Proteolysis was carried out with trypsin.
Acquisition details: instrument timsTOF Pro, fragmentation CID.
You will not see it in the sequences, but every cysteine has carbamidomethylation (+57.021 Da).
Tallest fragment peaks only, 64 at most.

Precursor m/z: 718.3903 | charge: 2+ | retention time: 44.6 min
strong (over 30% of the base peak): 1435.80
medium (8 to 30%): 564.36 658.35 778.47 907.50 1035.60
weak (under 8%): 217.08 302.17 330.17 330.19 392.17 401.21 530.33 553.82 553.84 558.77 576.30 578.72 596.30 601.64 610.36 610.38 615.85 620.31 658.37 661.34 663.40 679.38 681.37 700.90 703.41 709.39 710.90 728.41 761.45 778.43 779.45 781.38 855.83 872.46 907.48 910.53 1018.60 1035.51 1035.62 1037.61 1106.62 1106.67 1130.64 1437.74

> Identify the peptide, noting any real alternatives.
  SELAKEVDYLIR [high]

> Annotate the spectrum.
| m/z | ion |
|---|---|
| 1435.80 | precursor+ |
| 1035.60 | y8+ |
| 564.36 | y4+ |
| 658.35 | b6+ |
| 907.48 | y7+ |
| 1106.62 | y9+ |
| 401.21 | b4+ |
| 330.17 | b3+ |
| 610.36 | y10++ |
| 679.38 | y5+ |
| 778.43 | y6+ |
| 872.46 | b8+ |
| 553.82 | y9++ |
| 709.39 | precursor-H2O++ |
| 302.17 | a3+ |
| 1035.51 | b9+ |
| 217.08 | b2+ |